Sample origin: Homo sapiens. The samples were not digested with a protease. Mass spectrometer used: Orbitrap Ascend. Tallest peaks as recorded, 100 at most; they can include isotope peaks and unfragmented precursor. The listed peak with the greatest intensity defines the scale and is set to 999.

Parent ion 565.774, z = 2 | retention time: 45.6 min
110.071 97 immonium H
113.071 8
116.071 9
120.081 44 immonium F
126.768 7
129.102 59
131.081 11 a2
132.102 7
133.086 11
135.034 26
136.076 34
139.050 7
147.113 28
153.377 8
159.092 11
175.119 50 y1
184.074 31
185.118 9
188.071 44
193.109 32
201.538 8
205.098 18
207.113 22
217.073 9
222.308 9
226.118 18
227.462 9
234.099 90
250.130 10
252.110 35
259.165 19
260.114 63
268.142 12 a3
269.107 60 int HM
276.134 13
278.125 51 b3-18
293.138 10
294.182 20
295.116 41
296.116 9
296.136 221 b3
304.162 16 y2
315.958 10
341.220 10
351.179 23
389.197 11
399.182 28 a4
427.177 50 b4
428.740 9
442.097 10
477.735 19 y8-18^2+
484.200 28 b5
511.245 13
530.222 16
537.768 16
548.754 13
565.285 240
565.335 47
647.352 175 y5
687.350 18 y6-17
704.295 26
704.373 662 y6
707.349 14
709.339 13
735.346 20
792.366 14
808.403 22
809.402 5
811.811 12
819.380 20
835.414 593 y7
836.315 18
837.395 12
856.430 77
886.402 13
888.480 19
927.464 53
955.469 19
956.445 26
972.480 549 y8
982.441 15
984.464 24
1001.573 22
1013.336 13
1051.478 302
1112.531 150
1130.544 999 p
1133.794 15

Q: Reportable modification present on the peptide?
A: Nope.

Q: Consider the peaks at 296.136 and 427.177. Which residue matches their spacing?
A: Measured gap 131.041 versus residue mass 131.040: a match to methionine (M).

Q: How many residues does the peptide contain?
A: Residues: 10.

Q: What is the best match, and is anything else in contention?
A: GTHMGPFVER (firm)

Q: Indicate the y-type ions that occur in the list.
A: y1, y2, y5, y6, y7 and y8.

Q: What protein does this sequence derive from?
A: EH domain-containing protein 2 (EHD2, Q9NZN4), residues 416 to 425.

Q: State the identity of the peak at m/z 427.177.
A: m/z 427.177 is labelled b4, which refers to the first 4 residues (GTHM), charge 1+.